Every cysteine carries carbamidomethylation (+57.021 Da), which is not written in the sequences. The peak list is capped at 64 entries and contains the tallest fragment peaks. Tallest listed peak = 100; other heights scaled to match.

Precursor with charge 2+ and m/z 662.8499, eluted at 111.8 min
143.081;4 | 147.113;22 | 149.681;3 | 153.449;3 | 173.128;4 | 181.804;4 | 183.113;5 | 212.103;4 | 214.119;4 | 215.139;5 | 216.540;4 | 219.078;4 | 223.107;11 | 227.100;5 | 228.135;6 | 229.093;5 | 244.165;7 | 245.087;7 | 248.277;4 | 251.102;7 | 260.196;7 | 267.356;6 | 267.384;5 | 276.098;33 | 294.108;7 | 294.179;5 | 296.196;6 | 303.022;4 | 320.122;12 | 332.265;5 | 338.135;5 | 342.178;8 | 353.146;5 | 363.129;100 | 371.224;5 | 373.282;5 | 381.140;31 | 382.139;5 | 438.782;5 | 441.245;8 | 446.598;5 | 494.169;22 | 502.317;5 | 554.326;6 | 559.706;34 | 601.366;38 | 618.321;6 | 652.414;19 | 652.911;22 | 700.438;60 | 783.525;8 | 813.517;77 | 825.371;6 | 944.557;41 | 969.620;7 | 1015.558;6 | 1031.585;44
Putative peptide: [Carbamyl]-SYSMIVNNLLK [99%]
PTMs: carbamylation on the N-terminus; Error: -0.3 ppm; From protein: Calcyclin-binding protein (CACYBP, Q9HB71); Position in protein: 124-134; Species: Homo sapiens
Explained peaks: {"147.11": "y1", "260.20": "y2", "373.28": "y3", "601.37": "y5", "700.44": "y6", "813.52": "y7", "944.56": "y8", "1031.59": "y9", "294.11": "b2", "381.14": "b3", "276.10": "b2-H2O", "363.13": "b3-H2O", "494.17": "b4-H2O", "353.15": "a3", "214.12": "int. VN", "219.08": "int. SM", "223.11": "int. YS-CO", "228.14": "int. NL", "229.09": "int. NN", "251.10": "int. YS", "342.18": "int. NNL", "441.25": "int. IVNN"}

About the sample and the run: Sample source (organism): Homo sapiens. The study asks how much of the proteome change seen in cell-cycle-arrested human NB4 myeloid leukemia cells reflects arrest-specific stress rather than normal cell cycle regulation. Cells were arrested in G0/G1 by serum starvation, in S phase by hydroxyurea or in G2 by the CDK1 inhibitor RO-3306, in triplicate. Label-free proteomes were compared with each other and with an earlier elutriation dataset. Experimental condition: strain: NB4; material: cells; medium: RPMI-1640; method: label-free nanoLC-MS/MS, Q Exactive, Top10 HCD. Protease for the digest: trypsin. The fragments were produced by HCD.